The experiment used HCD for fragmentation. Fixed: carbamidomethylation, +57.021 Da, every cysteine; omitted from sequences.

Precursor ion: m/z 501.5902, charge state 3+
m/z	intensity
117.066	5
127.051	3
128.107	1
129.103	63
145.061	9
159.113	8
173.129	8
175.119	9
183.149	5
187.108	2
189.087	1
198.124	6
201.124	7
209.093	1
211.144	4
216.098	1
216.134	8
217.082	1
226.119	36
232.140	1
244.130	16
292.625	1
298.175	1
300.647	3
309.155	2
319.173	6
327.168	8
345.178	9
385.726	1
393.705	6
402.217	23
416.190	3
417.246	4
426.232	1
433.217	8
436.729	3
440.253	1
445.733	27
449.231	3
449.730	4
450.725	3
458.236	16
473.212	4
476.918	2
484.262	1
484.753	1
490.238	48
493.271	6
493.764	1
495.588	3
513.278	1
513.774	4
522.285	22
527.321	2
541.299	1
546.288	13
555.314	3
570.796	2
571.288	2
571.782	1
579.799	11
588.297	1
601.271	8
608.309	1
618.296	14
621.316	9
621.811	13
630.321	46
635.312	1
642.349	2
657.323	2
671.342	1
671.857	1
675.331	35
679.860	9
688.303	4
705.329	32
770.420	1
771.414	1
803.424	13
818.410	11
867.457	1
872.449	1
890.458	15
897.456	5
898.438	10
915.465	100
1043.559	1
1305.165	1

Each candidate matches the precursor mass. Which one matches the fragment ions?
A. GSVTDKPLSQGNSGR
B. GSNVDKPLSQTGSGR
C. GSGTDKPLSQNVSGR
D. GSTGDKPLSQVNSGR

A, namely GSVTDKPLSQGNSGR. b and y ions matched in the spectrum: 19 for A, 7 for B, 5 for C and 6 for D.

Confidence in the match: confident
Labelled peaks: [(175.119, "y1 +R"), (232.140, "y2 +G"), (319.173, "y3 +S"), (433.217, "y4 +N"), (490.238, "y5 +G"), (618.296, "y6 +Q"), (705.329, "y7 +S"), (818.410, "y8 +L"), (915.465, "y9 +P"), (458.236, "y9++"), (1043.559, "y10 +K"), (522.285, "y10++"), (579.799, "y11++ +D"), (630.321, "y12++ +T"), (679.860, "y13++ +V"), (145.061, "b2 +GS"), (244.130, "b3 +V"), (345.178, "b4 +T"), (588.297, "b6 +DK"), (416.190, "y4-NH3"), (473.212, "y5-NH3"), (601.271, "y6-NH3"), (300.647, "y6-H2O++"), (688.303, "y7-NH3"), (897.456, "y9-H2O"), (898.438, "y9-NH3"), (449.231, "y9-H2O++"), (513.278, "y10-H2O++"), (513.774, "y10-NH3++"), (570.796, "y11-H2O++"), (571.288, "y11-NH3++"), (621.316, "y12-H2O++"), (621.811, "y12-NH3++"), (671.342, "y13-NH3++"), (127.051, "b2-H2O"), (226.119, "b3-H2O"), (327.168, "b4-H2O"), (867.457, "b9-H2O"), (117.066, "a2"), (216.134, "a3"), (495.588, "p-H2O+++"), (159.113, "int(SV-CO)"), (173.129, "int(VT-CO)"), (183.149, "int(PL-CO)"), (187.108, "int(SV)"), (189.087, "int(TD-CO)"), (201.124, "int(VT)"), (211.144, "int(PL)"), (216.098, "int(SQ)"), (217.082, "int(TD)"), (298.175, "int(PLS)"), (426.232, "int(PLSQ)")]